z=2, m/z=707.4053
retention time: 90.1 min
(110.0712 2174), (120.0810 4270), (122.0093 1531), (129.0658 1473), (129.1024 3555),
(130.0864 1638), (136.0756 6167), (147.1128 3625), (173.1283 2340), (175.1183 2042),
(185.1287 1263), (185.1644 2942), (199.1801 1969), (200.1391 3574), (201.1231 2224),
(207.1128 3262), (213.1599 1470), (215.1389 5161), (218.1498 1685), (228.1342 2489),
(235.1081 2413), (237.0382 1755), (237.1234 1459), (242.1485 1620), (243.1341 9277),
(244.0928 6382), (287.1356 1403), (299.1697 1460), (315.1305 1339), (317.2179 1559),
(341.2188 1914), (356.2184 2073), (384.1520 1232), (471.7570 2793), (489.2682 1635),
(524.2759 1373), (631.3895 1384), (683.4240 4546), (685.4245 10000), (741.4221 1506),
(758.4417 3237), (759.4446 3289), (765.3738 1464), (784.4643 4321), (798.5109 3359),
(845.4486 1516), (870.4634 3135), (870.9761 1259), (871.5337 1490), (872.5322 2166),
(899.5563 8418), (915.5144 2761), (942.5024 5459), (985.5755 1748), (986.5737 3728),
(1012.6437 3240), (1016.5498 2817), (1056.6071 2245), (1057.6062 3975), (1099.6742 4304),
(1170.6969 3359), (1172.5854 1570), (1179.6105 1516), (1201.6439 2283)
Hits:
1) AGDASLTLPNLTLK - 0.99
Molecular formula: C62H108N16O21
Intensity explained: 27%
Bonds covered: 8 of 13
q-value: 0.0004
From protein: Tapasin-related protein (Tapbpl, A6ILT2)
Location: 264-277
Measured neutral mass: 1412.796 Da
Stretches of unproven order: A1-G2, P9-L13
Annotation: {"147.1128": "y1 +K", "685.4245": "y6", "798.5109": "y7 +L", "899.5563": "y8 +T", "1012.6437": "y9 +L", "1099.6742": "y10 +S", "129.0658": "b2 +AG", "244.0928": "b3 +D", "315.1305": "b4 +A", "129.1024": "y1-H2O", "130.0864": "y1-NH3", "384.1520": "b5-H2O", "287.1356": "a4"}

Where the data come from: In terms of species, the sample is from Rattus norvegicus. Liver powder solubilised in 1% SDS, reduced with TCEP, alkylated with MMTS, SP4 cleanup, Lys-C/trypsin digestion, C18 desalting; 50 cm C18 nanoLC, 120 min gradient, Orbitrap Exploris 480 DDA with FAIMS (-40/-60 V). The protease used was trypsin. Recorded with HCD fragmentation (instrument: Orbitrap Exploris 480).